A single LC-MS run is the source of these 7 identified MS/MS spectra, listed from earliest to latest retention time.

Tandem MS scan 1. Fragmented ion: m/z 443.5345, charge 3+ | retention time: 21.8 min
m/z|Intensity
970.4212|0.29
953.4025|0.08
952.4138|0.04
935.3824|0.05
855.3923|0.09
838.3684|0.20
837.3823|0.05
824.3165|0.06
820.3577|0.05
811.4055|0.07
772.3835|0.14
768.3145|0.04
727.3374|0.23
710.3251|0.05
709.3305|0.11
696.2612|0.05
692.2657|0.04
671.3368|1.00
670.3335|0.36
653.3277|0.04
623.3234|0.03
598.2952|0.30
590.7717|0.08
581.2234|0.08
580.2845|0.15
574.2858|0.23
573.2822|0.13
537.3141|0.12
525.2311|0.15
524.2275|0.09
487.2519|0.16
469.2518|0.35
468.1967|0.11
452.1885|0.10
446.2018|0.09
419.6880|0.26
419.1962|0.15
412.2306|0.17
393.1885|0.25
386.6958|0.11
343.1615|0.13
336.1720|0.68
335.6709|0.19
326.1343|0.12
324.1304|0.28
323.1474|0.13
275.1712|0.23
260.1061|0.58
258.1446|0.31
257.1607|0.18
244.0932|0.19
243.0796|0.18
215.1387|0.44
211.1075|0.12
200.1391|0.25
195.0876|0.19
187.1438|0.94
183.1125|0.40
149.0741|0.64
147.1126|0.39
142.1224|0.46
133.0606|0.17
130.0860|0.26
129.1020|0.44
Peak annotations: 129.1020: y1-H2O, 130.0860: y1-NH3, 147.1126: y1, 243.0796: b2-NH3, 257.1607: y2-H2O, 258.1446: y2-NH3, 260.1061: b2, 275.1712: y2, 323.1474: int GHQ, 324.1304: int EGH, 343.1615: int QVD, 412.2306: y3, 419.1962: y7-H2O 2+, 419.6880: y7-NH3 2+, 452.1885: int EGHQ, 469.2518: y4, 580.2845: y5-H2O, 598.2952: y5, 709.3305: y6-H2O, 727.3374: y6, 837.3823: y7-H2O, 838.3684: y7-NH3, 855.3923: y7, 952.4138: y8-H2O, 953.4025: y8-NH3, 970.4212: y8
ID: MQVDQEEGHQK
Estimated confidence: 0.99
Modifications: none | Measured neutral mass: 1327.582 Da

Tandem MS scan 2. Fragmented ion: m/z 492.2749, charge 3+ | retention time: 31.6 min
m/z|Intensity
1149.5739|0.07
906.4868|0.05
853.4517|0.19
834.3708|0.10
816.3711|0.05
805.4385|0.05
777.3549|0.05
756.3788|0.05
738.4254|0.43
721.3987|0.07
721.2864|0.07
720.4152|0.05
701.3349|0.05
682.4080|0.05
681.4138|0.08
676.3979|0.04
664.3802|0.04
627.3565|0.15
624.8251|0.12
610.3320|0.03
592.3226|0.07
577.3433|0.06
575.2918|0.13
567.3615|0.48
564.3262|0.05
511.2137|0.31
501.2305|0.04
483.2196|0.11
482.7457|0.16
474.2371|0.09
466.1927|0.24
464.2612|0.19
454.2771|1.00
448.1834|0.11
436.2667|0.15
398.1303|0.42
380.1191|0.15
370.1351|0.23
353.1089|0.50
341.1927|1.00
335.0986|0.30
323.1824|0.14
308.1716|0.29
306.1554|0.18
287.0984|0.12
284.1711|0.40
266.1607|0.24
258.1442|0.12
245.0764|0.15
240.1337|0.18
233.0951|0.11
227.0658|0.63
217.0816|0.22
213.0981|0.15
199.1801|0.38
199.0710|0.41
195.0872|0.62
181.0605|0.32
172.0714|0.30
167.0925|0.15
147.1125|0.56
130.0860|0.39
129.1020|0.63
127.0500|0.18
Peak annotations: 129.1020: y1-H2O, 130.0860: y1-NH3, 147.1125: y1, 199.1801: a2, 464.2612: b9 2+, 575.2918: y11 2+, 624.8251: y12 2+, 676.3979: y6, 805.4385: y7, 906.4868: y8, 1149.5739: y11
ID: IIVGDATEKDASKK
Estimated confidence: 0.90
Modifications: none | Measured neutral mass: 1473.803 Da
Probable co-eluting peptide: EDGNILGHK [z=2] - 245.0764: b2, 284.1711: y2, 341.1927: y3, 454.2771: y4, 567.3615: y5, 738.4254: y7, 853.4517: y8

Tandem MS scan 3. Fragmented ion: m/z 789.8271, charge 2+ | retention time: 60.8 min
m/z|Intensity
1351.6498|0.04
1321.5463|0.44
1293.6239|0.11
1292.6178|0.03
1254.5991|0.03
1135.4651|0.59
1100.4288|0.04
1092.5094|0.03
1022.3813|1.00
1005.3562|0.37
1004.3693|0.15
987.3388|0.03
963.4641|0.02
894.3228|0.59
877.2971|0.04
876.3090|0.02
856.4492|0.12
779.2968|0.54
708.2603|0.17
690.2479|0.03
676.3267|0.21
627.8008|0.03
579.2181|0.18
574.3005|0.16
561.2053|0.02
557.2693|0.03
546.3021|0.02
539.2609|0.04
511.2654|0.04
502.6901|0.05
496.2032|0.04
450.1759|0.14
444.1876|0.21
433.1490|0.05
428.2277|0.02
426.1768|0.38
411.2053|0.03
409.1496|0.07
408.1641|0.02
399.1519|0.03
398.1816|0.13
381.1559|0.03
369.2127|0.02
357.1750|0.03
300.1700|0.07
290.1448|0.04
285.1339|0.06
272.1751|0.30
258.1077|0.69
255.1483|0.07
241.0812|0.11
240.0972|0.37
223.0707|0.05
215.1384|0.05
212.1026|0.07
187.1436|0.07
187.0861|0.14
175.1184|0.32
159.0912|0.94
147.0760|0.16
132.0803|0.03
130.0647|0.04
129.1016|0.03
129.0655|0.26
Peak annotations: 159.0912: W immonium, 175.1184: y1, 240.0972: b2-H2O, 241.0812: b2-NH3, 258.1077: b2, 272.1751: int WI-CO, 290.1448: y2, 300.1700: int WI, 357.1750: int IQD, 426.1768: b3-H2O, 428.2277: int QWI, 433.1490: y3-NH3, 444.1876: b3, 450.1759: y3, 502.6901: y8-H2O 2+, 539.2609: b4-H2O, 557.2693: b4, 561.2053: y4-H2O, 579.2181: y4, 690.2479: y5-H2O, 708.2603: y5, 779.2968: y6, 876.3090: y7-H2O, 877.2971: y7-NH3, 894.3228: y7, 1004.3693: y8-H2O, 1005.3562: y8-NH3, 1022.3813: y8, 1135.4651: y9, 1321.5463: y10
ID: EQWIQDAEEC[Carbamidomethyl]DR
Estimated confidence: 0.99
Modifications: carbamidomethylation on C10 | Measured neutral mass: 1577.640 Da

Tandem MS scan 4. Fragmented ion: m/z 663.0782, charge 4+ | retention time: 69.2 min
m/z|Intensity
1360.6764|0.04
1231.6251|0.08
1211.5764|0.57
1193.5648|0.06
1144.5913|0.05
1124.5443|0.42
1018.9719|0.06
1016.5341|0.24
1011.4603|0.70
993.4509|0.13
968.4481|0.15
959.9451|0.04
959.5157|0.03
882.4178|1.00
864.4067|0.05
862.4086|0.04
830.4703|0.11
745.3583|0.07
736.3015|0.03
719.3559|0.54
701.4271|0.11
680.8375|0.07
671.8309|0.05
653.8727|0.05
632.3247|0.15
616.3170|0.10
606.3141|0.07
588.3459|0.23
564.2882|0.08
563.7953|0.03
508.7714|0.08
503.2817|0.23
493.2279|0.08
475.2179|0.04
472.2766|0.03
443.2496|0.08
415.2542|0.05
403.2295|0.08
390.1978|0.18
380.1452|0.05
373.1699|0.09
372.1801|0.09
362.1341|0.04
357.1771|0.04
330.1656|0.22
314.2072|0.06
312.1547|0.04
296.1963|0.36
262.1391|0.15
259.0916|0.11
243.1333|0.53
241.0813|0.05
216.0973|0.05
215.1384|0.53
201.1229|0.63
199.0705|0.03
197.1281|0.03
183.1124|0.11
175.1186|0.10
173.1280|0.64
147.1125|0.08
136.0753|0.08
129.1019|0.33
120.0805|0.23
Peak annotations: 120.0805: F immonium, 175.1186: y1, 215.1384: a2, 243.1333: b2, 372.1801: b3, 403.2295: y3, 472.2766: int EIKT, 508.7714: y9 2+, 563.7953: y10-H2O 2+, 564.2882: y10-NH3 2+, 588.3459: y5, 616.3170: y11 2+, 671.8309: y12-H2O 2+, 680.8375: y12 2+, 701.4271: y6, 745.3583: y13 2+, 830.4703: y7, 862.4086: y15 2+, 959.5157: y8, 968.4481: y17 2+, 1016.5341: y9, 1018.9719: y18 2+, 1144.5913: y10, 1231.6251: y11, 1360.6764: y12
ID: IEEIKTPDSFEESQGEEIGKVER
Estimated confidence: 0.99
Modifications: none | Measured neutral mass: 2648.284 Da
Probable co-eluting peptide: ISLEYSELQDK [z=2] - 147.1125: y1, 201.1229: b2, 262.1391: y2, 314.2072: b3, 390.1978: y3, 443.2496: b4, 503.2817: y4, 606.3141: b5, 632.3247: y5, 719.3559: y6, 882.4178: y7, 1011.4603: y8, 1124.5443: y9, 1211.5764: y10

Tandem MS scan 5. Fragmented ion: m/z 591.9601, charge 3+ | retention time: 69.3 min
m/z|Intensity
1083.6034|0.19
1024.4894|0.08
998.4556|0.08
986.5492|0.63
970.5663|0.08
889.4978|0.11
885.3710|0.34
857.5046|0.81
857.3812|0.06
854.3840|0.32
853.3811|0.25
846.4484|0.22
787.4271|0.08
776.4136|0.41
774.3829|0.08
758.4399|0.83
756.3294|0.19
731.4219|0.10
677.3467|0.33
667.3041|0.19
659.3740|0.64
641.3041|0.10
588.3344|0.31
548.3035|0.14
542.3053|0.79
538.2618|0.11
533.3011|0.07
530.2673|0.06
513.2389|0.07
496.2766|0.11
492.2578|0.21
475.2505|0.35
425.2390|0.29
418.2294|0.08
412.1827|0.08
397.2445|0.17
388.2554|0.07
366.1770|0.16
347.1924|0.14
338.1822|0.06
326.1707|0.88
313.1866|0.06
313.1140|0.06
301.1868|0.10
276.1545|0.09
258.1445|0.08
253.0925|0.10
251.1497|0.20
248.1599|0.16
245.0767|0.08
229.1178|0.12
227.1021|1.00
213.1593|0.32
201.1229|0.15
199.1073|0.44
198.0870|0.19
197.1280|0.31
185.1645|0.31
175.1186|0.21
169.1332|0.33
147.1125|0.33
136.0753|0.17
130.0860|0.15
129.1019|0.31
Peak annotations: 129.1019: y1-H2O, 130.0860: y1-NH3, 147.1125: y1, 248.1599: y2, 251.1497: b2, 338.1822: a3, 366.1770: b3, 548.3035: y5, 641.3041: b5, 677.3467: y6, 756.3294: b6, 776.4136: y7, 857.3812: a7, 885.3710: b7, 889.4978: y8, 998.4556: b8
ID: LHDFQDEIVENSVTK
Estimated confidence: 0.99
Modifications: none | Measured neutral mass: 1772.858 Da
Probable co-eluting peptide: VPEVVALGAAEK [z=2] - 197.1280: b2, 276.1545: y2, 326.1707: b3, 347.1924: y3, 418.2294: y4, 425.2390: b4, 475.2505: y5, 588.3344: y6, 659.3740: y7, 758.4399: y8, 857.5046: y9, 986.5492: y10, 1083.6034: y11

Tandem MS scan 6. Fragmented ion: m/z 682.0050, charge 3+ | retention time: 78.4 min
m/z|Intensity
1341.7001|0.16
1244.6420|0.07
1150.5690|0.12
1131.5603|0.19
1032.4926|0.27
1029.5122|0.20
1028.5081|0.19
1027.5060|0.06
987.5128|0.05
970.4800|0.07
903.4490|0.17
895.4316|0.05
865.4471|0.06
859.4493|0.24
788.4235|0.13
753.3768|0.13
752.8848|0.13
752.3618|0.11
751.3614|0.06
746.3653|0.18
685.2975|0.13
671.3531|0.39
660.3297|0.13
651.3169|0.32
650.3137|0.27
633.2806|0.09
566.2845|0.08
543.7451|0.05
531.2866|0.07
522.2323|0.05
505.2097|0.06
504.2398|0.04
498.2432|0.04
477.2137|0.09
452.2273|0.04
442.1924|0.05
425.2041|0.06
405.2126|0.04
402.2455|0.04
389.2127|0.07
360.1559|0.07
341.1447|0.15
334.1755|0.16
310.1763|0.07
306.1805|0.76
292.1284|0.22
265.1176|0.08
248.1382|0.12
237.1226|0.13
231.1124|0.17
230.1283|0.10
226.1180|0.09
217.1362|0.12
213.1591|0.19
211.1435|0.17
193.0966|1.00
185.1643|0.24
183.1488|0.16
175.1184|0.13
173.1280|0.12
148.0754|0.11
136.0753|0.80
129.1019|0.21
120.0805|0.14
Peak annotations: 120.0805: F immonium, 136.0753: Y immonium, 175.1184: y1, 248.1382: a2, 360.1559: b3-NH3, 402.2455: y3, 452.2273: y7 2+, 522.2323: b4-H2O, 531.2866: y4, 566.2845: y9 2+, 660.3297: y5, 671.3531: y11 2+, 685.2975: b5-H2O, 752.8848: y12 2+, 788.4235: y6, 895.4316: b7-H2O, 903.4490: y7, 1032.4926: y8, 1131.5603: y9, 1244.6420: y10, 1341.7001: y11
ID: QFTYYPLVEDKEEVQR
Estimated confidence: 0.99
Modifications: none | Measured neutral mass: 2042.993 Da

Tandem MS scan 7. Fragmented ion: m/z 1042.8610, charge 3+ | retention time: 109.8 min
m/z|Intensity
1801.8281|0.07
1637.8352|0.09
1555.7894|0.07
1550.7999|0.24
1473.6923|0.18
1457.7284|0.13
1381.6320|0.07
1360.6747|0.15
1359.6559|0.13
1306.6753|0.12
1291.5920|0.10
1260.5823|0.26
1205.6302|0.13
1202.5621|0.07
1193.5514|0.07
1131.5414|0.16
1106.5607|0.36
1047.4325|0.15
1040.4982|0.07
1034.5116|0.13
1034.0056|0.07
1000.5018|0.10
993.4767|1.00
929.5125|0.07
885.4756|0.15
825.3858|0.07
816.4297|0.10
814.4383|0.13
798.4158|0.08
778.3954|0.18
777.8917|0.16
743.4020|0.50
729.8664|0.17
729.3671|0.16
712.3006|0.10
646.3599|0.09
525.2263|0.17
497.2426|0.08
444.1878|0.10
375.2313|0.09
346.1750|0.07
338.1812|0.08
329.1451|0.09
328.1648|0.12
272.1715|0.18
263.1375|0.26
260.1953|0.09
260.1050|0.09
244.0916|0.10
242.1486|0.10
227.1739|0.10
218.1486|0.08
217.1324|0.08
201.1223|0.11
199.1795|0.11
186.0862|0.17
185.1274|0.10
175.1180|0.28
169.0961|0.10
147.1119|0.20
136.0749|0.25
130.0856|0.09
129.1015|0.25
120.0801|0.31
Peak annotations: 120.0801: F immonium, 136.0749: Y immonium, 175.1180: y1, 260.1050: b2, 328.1648: int PFT-H2O, 338.1812: y2, 346.1750: int PFT, 444.1878: b4-H2O, 497.2426: y8 2+, 712.3006: y5, 798.4158: b8-H2O, 816.4297: b8, 825.3858: y6, 929.5125: b9, 993.4767: y8, 1106.5607: y9, 1205.6302: y10, 1306.6753: y11, 1550.7999: y13, 1637.8352: y14
ID: VC[Carbamidomethyl]TTVAIAIVAETC[Carbamidomethyl]SPFTVLPALMNEYR
Estimated confidence: 0.90
Modifications: carbamidomethylation on C2 and carbamidomethylation on C14 | Measured neutral mass: 3125.561 Da

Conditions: Organisms in this study: Homo sapiens and Mus musculus. Affinity-purified complexes digested with iST kit, heavy peptides spiked in; nanoUPLC C18 column, 60 min gradient, Orbitrap Exploris 480 in PRM mode and DDA. The proteins had been digested by trypsin. Data acquired on Orbitrap Exploris 480.